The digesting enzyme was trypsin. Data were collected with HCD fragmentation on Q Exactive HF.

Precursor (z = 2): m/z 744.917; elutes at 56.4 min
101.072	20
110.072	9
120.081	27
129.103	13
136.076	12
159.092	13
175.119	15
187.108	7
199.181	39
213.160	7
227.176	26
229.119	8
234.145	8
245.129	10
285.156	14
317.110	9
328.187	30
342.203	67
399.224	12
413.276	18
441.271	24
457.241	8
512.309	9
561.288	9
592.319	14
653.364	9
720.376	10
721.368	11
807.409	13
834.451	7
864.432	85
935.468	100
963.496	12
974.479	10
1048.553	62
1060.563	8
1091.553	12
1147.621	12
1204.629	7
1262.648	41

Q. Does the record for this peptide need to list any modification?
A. The answer is no.

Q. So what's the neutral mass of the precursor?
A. M = (m/z − 1.00728) × 2 = 1487.819 Da.

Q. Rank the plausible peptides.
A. IIDVLAGSQGNFVR
Estimated probability: 0.99
Alternative assignments: n/a

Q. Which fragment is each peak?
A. {"Q immonium": 101.072, "F immonium": 120.081, "y1": 175.119, "a2": 199.181, "int. VL": 213.160, "b2": 227.176, "int. ID": 229.119, "int. IDV": 328.187, "b3": 342.203, "int. DVLA": 399.224, "a4": 413.276, "b4": 441.271, "y5": 592.319, "y6": 720.376, "y7": 807.409, "y8": 864.432, "y9": 935.468, "y10": 1048.553, "y11": 1147.621, "y12": 1262.648}